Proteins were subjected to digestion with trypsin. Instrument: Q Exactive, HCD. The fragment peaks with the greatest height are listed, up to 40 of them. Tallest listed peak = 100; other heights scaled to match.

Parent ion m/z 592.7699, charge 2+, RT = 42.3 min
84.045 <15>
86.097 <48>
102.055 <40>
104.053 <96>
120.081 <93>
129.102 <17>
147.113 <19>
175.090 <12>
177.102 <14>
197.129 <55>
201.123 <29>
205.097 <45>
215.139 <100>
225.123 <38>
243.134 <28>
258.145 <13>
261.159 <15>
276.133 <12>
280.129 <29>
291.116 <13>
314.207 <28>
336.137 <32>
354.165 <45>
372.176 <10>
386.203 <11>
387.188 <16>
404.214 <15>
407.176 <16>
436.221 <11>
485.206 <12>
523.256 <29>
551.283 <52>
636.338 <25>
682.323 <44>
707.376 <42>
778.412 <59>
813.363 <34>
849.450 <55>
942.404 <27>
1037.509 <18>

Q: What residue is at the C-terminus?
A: Lysine, symbol K.

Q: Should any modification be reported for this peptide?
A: None.

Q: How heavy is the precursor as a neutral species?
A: Taking the proton mass 1.00728 off the m/z and then multiplying by 2 gives 1183.525 Da.

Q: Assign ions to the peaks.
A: y1 +K = 147.11 | y3 +QE = 404.21 | y4 +F = 551.28 | y5 +M = 682.32 | y6 +M = 813.36 | y7 +E = 942.40 | b2 +EL = 243.13 | b3 +E = 372.18 | y1-H2O = 129.10 | y2-H2O = 258.15 | y3-H2O = 386.20 | y3-NH3 = 387.19 | b2-H2O = 225.12 | b3-H2O = 354.17 | b4-H2O = 485.21 | a1 = 102.06 | a2 = 215.14 | internal FQ = 276.13 | immonium E-H2O = 84.05 | immonium L/I = 86.10 | immonium M = 104.05 | immonium F = 120.08

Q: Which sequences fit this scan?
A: ELEMMFQEK [99%]
Probably mixed in: FGMAAALSGTMK, charge 2, m/z 592.79; its peaks: b2 = 205.10 | b3 = 336.14 | b4 = 407.18 | y4 = 436.22 | y5 = 523.26 | y6 = 636.34 | y7 = 707.38 | y8 = 778.41 | y9 = 849.45 | y11 = 1037.51